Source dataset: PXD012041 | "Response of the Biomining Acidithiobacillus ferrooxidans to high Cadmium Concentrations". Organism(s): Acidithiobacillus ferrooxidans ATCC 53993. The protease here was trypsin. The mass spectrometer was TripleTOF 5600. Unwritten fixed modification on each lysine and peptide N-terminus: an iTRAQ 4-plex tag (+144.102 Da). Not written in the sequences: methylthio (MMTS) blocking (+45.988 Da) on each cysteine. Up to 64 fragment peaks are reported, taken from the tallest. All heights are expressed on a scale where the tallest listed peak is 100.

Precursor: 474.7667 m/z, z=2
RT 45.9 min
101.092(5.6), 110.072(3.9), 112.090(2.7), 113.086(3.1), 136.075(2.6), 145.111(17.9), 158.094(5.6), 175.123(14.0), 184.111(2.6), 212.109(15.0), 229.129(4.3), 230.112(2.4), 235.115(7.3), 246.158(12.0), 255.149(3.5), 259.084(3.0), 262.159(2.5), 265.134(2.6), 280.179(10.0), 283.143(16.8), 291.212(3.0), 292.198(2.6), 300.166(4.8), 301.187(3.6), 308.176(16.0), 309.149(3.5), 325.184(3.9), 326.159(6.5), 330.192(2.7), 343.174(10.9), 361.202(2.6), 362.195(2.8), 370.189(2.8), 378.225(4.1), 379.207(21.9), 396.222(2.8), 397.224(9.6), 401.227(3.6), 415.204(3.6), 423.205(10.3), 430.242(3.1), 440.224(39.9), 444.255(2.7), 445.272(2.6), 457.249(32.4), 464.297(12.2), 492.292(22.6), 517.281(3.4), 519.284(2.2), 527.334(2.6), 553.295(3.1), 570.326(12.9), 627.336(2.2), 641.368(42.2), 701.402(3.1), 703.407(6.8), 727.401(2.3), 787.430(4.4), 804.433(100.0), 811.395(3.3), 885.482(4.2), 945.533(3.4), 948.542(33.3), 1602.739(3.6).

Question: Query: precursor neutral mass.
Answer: Take the m/z, subtract 1.00728, multiply what remains by 2, and you get 947.519 Da.

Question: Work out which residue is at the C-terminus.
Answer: R, arginine.

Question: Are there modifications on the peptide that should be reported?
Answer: No, none.

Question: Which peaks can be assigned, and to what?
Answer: 246.158 -> y(2) +AR; 457.249 -> y(4) +PN; 229.129 -> y(4)(2+); 570.326 -> y(5) +L; 641.368 -> y(6) +A; 308.176 -> b(1) +Y; 379.207 -> b(2) +A; 492.292 -> b(3) +L; 158.094 -> y(1)-17; 343.174 -> y(3)-17; 440.224 -> y(4)-17; 361.202 -> b(2)-18; 280.179 -> a(1); 464.297 -> a(3); 325.184 -> int LPN; 396.222 -> int ALPN; 136.075 -> Y immonium

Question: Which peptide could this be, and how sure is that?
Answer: YALPNAR
P(correct): 98%